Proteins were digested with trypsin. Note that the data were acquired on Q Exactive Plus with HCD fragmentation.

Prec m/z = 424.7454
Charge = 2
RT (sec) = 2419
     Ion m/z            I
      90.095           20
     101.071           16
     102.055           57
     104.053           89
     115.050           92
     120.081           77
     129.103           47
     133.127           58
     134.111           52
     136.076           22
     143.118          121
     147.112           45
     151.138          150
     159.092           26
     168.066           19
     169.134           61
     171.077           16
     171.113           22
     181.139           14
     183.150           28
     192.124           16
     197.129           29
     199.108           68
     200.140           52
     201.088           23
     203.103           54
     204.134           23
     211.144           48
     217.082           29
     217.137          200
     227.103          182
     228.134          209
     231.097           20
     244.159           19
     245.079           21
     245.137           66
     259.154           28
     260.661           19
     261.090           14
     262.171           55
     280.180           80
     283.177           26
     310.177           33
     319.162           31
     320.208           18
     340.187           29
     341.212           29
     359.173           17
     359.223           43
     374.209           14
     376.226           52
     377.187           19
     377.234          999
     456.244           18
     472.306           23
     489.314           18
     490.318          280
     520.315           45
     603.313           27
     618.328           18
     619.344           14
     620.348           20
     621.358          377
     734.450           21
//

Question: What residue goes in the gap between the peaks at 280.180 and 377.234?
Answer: The gap equals 97.054 and corresponds to proline (P), which has a residue mass of 97.053.

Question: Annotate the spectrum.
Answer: 151.138 y1+ +K(+4), 280.180 y2+ +E, 377.234 y3+ +P, 490.318 y4+ +L, 621.358 y5+ +M, 115.050 b2+ +GG, 228.134 b3+ +I, 359.173 b4+ +M, 133.127 y1-H2O+, 134.111 y1-NH3+, 262.171 y2-H2O+, 359.223 y3-H2O+, 472.306 y4-H2O+, 200.140 a3+, 143.118 int(GI-CO), 171.113 int(GI), 183.150 int(LP-CO), 199.108 int(PE-CO), 211.144 int(LP), 227.103 int(PE), 340.187 int(LPE), 102.055 imm. E, 104.053 imm. M

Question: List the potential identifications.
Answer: GGIMLPEK(+4) [99%]

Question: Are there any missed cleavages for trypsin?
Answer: No missed cleavages.